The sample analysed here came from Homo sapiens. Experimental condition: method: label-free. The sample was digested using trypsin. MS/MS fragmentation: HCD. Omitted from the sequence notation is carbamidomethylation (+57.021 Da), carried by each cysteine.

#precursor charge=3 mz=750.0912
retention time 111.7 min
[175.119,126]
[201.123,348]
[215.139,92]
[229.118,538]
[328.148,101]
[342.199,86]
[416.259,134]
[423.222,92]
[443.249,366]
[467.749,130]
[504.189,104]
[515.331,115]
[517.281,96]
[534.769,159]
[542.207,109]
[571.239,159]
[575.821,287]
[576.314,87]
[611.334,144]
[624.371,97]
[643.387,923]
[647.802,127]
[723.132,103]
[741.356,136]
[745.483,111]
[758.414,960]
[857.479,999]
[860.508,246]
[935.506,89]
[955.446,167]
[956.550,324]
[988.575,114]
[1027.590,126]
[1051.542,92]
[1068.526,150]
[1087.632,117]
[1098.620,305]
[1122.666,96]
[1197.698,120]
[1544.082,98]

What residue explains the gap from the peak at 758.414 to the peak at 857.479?
Difference 99.065, in line with valine (V) (residue mass 99.068).

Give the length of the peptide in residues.
Residue count: 23.

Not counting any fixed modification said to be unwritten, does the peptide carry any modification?
None.

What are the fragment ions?
y1: 175.119
a2: 201.123
int(IT): 215.139
b2: 229.118
int(TPE): 328.148
b3: 342.199
y4: 416.259
int(PEPV): 423.222
b4: 443.249
y5: 515.331
y7: 643.387
y8: 758.414
y9: 857.479
y10: 956.550
y11: 1027.590
y12: 1098.620
y13: 1197.698

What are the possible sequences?
VEITPEPVSVVAAVVDGAVVAAR (99%)

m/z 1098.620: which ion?
The peak at m/z 1098.620 belongs to y12, i.e. the last 12 residues (AAVVDGAVVAAR), charge 1+.